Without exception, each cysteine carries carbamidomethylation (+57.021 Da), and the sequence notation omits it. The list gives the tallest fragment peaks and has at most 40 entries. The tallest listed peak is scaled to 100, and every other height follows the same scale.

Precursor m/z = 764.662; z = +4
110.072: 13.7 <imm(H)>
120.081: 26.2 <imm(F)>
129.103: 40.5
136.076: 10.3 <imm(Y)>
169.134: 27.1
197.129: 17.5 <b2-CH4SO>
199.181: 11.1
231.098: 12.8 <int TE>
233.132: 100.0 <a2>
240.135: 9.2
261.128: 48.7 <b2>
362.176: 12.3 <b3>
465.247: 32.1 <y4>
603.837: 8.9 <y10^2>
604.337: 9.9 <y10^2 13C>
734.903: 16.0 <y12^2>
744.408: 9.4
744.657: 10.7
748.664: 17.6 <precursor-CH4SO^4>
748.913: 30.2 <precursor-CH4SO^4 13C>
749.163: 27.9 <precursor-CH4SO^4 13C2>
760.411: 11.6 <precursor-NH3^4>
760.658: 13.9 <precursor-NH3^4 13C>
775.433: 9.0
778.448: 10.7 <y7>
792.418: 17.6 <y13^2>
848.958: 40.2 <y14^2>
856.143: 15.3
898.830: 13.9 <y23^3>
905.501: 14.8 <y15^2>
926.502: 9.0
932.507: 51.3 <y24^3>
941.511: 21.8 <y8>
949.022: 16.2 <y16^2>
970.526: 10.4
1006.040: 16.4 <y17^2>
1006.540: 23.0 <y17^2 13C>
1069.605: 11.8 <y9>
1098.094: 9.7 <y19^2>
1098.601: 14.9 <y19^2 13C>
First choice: M(ox)LTELEKALNSIIDVYHKYSLIKGNF [0.99]
Mods: oxidation on M1 | Matched intensity: 82% | From protein: Protein S100-A8 (S100A8, P05109) | Species: Homo sapiens | Neutral mass: 3054.619 Da | Residues whose order the peaks leave open: M1-L2, E4-K7, A8-L9, V15-Y16, S20-I22, K23-F26

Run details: The sample under study is from Homo sapiens. Fragmented using HCD.